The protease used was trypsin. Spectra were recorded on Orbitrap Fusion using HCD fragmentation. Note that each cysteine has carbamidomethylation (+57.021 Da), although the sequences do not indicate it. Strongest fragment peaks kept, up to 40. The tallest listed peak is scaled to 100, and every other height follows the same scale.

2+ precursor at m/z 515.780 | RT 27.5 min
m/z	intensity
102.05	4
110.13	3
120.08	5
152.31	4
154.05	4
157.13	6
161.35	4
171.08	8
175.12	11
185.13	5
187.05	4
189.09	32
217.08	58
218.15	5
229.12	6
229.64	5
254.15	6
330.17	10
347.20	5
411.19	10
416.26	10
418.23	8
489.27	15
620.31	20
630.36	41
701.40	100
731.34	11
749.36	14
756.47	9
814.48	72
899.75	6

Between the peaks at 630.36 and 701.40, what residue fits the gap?
It works out to 71.04, which fits alanine (A) (residue mass 71.04).

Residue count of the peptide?
Number of residues: 9.

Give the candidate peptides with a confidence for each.
SEIADVIQR 0.99

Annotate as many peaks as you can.
y1 +R (175.12); y3 +IQ (416.26); y5 +DV (630.36); y6 +A (701.40); y7 +I (814.48); b2 +SE (217.08); b3 +I (330.17); a2 (189.09); E immonium (102.05)

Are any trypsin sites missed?
Zero missed sites.